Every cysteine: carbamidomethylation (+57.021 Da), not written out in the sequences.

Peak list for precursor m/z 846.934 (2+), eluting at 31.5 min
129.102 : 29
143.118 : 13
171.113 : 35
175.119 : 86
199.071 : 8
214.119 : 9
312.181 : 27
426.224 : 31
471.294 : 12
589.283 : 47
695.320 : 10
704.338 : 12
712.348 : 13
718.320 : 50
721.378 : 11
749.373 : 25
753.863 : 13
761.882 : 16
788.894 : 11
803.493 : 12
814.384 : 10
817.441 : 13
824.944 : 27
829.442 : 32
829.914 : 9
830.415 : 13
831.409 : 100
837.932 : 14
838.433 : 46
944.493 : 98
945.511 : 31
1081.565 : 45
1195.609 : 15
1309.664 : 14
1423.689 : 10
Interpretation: VAVNNNHLLEYNHR, 0.99
Modifications: none
Elemental formula: C73H113N25O22
Monoisotopic mass: 1691.8492 Da
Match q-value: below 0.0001
From protein: Galectin (DPMN_130760, A0A9D4H5P5)
Residues: 270-283
Taxon: Dreissena polymorpha
Order not fixed by the main ion series: V1-A2
Matched peaks: y1 (175.119); y2 (312.181); y3 (426.224); y4 (589.283); y5 (718.320); y6 (831.409); y7 (944.493); y8 (1081.565); y9 (1195.609); y10 (1309.664); y11 (1423.689); y11 2+ (712.348); y12 2+ (761.882); b2 (171.113); b7 (749.373); y6-NH3 (814.384); y13-NH3 2+ (788.894); a2 (143.118); a7 (721.378); precursor-H2O 2+ (837.932); precursor-NH3 2+ (838.433); internal VN (214.119)

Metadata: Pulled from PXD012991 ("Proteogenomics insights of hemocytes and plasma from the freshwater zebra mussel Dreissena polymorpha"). The sample was taken from Dreissena polymorpha. The protease used was trypsin. Spectra from Q Exactive.